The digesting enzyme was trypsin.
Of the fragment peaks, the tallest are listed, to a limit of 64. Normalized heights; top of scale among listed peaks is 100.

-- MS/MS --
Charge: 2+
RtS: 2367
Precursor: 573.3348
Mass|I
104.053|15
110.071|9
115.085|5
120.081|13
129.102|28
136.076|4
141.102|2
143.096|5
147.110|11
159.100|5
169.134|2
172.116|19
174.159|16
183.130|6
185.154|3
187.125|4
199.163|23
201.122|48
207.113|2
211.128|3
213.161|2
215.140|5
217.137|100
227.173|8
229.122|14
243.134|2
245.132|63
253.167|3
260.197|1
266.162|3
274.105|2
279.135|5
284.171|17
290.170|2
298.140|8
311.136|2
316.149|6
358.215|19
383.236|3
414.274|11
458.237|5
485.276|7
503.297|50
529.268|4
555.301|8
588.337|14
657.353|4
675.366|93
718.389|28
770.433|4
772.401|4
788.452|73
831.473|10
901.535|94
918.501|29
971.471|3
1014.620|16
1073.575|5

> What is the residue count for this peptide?
The peptide has 11 residues.

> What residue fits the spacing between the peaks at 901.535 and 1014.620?
The match is leucine or isoleucine (L/I): gap 113.085, residue mass 113.084.

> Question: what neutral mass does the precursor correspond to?
1144.655 Da. Working: subtract the proton mass 1.00728 from the m/z, then multiply by 2.

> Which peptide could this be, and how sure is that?
1) MLLISSSGPIK (99%)

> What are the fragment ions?
260.197 -> y2, 414.274 -> y4, 588.337 -> y6, 675.366 -> y7, 788.452 -> y8, 901.535 -> y9, 1014.620 -> y10, 245.132 -> b2, 358.215 -> b3, 129.102 -> y1-H2O, 657.353 -> y7-H2O, 217.137 -> a2, 201.122 -> IS internal, 227.173 -> LL internal, 104.053 -> immonium M

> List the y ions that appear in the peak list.
y2, y4, y6, y7, y8, y9 and y10.